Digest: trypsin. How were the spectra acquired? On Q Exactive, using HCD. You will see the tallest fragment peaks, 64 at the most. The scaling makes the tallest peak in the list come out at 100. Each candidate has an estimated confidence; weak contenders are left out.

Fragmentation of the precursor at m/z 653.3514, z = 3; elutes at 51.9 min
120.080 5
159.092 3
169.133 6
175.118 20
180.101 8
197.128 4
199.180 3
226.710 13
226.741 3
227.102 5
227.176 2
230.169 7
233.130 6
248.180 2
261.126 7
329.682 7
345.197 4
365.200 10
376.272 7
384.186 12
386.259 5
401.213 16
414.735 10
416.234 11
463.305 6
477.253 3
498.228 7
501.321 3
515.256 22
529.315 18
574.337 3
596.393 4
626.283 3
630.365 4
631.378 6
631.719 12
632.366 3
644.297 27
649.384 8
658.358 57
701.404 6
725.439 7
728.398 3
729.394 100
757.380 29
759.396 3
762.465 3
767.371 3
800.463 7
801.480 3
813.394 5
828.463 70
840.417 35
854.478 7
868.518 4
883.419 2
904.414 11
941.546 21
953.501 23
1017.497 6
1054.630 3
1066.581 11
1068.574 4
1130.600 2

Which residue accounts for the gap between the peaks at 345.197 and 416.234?
For a gap of 71.037, the match is alanine (A), with residue mass 71.037.

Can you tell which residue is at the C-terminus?
R, that is, arginine.

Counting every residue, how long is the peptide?
Its length is 15 residues.

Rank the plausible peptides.
(+229.16)-DAIEAVLLM(+15.99)IENPER (99%)

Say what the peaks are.
y1	175.118
y3	401.213
y4	515.256
y5	644.297
y6	757.380
y7	904.414
y8	1017.497
y12^3+	477.253
b1	345.197
b2	416.234
b3	529.315
b4	658.358
b5	729.394
b6	828.463
b7	941.546
b8	1054.630
y3-17	384.186
y4-17	498.228
y5-18	626.283
y7-64	840.417
y8-64	953.501
y9-64	1066.581
a3	501.321
a4	630.365
a5	701.404
a6	800.463
int. LL-28	199.180
int. PE	227.102
int. LL	227.176
int. LM(+15.99)-28	233.130
int. LM(+15.99)	261.126
whole tag	230.169
a6 isotope	801.480